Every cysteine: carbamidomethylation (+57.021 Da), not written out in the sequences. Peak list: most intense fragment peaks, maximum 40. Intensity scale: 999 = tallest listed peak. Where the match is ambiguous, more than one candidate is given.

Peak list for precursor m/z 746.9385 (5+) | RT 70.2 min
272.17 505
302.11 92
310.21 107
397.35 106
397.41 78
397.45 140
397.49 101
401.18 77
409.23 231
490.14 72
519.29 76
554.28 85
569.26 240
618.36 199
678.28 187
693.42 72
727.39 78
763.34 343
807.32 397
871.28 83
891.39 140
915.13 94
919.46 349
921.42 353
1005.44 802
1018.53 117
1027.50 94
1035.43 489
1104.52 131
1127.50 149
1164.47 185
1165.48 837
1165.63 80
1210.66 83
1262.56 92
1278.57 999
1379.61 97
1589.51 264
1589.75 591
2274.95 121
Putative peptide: GKGIYVWDVEGNCYMDFLSAYSAVNQGHCHPR
Est. probability: 90%
Other possibilities: none
Theoretical neutral mass: 3729.6551 Da | Precursor mass error: +0.3 ppm | Bond coverage: 13 of 31 | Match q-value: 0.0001 | Observed mass: 3729.656 Da | Order not shown by the fragments: G1-Y5, W7-D8, E10-Y21, G27-H28, P31-R32
Peak assignments:
* 272.17 = y2
* 302.11 = internal-WD
* 401.18 = internal-VWD
* 409.23 = y3
* 519.29 = b5
* 569.26 = y4
* 618.36 = b6
* 763.34 = y6
* 891.39 = y7
* 919.46 = b8
* 1005.44 = y8
* 1018.53 = b9
* 1104.52 = y9
* 1262.56 = y11
* 1278.57 = b22++

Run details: The specimen is from Schistosoma mansoni. Adult worms perfused from mice at 45 days, fixed in RNAlater, microdissected; sonicated, RapiGest denaturation, reduction/alkylation, trypsin digestion; nano-LC-MS/MS DDA on Q Exactive HF, Orbitrap Fusion (CID/HCD) or Q Exactive (geLC). Enzyme: trypsin.